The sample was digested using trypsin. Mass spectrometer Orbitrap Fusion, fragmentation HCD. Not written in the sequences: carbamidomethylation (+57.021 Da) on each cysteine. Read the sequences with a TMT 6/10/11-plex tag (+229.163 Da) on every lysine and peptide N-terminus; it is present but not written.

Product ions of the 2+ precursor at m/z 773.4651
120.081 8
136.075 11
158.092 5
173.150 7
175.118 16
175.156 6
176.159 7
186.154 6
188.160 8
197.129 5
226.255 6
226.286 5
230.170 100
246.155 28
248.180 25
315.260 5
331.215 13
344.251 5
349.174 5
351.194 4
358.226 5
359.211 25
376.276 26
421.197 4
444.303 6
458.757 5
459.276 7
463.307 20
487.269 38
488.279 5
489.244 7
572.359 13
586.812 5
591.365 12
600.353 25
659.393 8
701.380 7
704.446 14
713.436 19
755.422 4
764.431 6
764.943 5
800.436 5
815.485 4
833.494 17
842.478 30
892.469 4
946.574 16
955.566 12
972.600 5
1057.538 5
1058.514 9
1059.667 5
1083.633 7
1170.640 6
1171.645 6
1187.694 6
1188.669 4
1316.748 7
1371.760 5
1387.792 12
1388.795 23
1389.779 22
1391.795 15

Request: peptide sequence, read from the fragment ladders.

Precursor m/z 773.4651, charge 2+, neutral mass 1544.916 Da.

y ladder (C-terminus first), start = water + proton (19.018):
y1 376.276: +357.258 = K(+229.16)
y2 463.307: +87.031 = S
y3 591.365: +128.058 = Q
y4 704.446: +113.081 = L/I
y5 833.494: +129.048 = E
y6 946.574: +113.080 = L/I
y7 1059.667: +113.093 = L/I
From the final y ion to the full peptide (MH+): 486.26 = a mass that would fit C(+57.02) + P, or E + Q, after taking off the terminal +229.16

b ladder (N-terminus first), start = proton (1.007):
b1 359.211: +358.204 = E with the terminal +229.16
b2 487.269: +128.058 = Q
b3 600.353: +113.084 = L/I
b4 713.436: +113.083 = L/I
b5 842.478: +129.042 = E
b6 955.566: +113.088 = L/I
b7 1083.633: +128.067 = Q
Delta (MH+ - H2O - last b): 444.28 = a mass that would fit K(+229.16) + S

The match is the peptide EQIIELQSK. Its calculated mass is 1544.918 Da. The steps do not tell L from I, so the letters chosen there are not shown by the ladders.

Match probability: 0.99
Peak assignments:
mz,ion
376.276,y1
463.307,y2
591.365,y3
704.446,y4
833.494,y5
946.574,y6
1059.667,y7
359.211,b1
487.269,b2
600.353,b3
713.436,b4
842.478,b5
955.566,b6
1083.633,b7
1170.640,b8
815.485,y5-H2O
331.215,a1
459.276,a2
572.359,a3
764.943,parent-NH3++
230.170,tag ion
1171.645,b8 isotope